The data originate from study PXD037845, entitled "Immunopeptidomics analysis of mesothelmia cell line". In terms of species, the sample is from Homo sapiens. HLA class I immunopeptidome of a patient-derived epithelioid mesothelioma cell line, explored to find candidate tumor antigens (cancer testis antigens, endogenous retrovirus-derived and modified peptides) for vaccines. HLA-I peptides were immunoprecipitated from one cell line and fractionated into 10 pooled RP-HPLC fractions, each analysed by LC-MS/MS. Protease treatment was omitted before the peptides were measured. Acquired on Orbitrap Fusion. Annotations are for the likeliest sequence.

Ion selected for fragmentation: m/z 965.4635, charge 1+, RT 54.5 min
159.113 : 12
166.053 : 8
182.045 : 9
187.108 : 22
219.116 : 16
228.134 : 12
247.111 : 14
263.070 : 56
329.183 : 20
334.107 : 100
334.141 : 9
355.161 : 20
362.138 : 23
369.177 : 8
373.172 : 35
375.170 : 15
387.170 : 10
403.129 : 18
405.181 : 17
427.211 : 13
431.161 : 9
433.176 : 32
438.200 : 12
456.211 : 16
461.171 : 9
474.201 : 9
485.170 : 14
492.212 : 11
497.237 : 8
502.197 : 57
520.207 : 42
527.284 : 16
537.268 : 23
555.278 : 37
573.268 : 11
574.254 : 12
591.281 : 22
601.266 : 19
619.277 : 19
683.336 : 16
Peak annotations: b_2 +SV 187.108; b_4 +AD 373.172; b_5 +M(ox) 520.207; b_6 +V 619.277; y_3-H2O 329.183; b_4-H2O 355.161; b_5-CH4SO 456.211; b_5-H2O 502.197; b_6-CH4SO 555.278; b_6-H2O 601.266; b_7-CH4SO 683.336; a_2 159.113; a_5 492.212; a_6 591.281; int. ADM(ox) 334.107; int. DM(ox)V 362.138; int. M(ox)VQ 375.170; int. VADM(ox) 433.176
Plausible peptides: {"SVADM(ox)VQSI": 0.99}
Chemical formula: C39H68N10O16S; Monoisotopic mass: 964.4535 Da; Organism: Homo sapiens; Order not shown by the fragments: S1-V2, A3-D4, Q7-I9